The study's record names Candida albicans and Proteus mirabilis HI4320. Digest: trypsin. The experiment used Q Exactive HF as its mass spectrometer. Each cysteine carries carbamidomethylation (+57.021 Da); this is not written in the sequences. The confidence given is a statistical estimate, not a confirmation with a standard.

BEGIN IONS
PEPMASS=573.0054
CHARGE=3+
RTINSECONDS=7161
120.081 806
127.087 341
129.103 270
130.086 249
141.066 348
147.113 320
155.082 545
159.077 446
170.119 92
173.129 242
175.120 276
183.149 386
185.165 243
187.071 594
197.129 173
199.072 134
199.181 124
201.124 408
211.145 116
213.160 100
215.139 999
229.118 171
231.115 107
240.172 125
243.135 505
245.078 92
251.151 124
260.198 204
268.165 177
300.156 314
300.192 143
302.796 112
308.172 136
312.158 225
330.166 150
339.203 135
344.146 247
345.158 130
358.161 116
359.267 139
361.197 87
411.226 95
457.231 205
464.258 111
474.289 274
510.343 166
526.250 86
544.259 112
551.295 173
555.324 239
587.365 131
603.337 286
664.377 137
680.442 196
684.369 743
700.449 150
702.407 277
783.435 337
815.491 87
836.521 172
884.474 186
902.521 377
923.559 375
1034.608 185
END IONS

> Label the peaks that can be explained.
| m/z | ion |
|---|---|
| 147.113 | y1 +K |
| 260.198 | y2 +I |
| 510.343 | y4 +HI |
| 680.442 | y6 +GL |
| 836.521 | y8 +GV |
| 923.559 | y9 +S |
| 187.071 | b2 +GE |
| 300.156 | b3 +I |
| 129.103 | y1-H2O |
| 130.086 | y1-NH3 |
| 1034.608 | y10-NH3 |
| 159.077 | a2 |
| 268.165 | internal GPL |
| 308.172 | internal GLH |
| 339.203 | internal PLQ |

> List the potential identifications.
GEIVGPLQSGVGLHIIK (prob. 99%)
Apparently also in the isolation window: LESLVEDLVK/2 at m/z 572.83, with b2 243.135, b3 330.166, y3 359.267, y4 474.289, y5 603.337, y6 702.407, y7 815.491, y8 902.521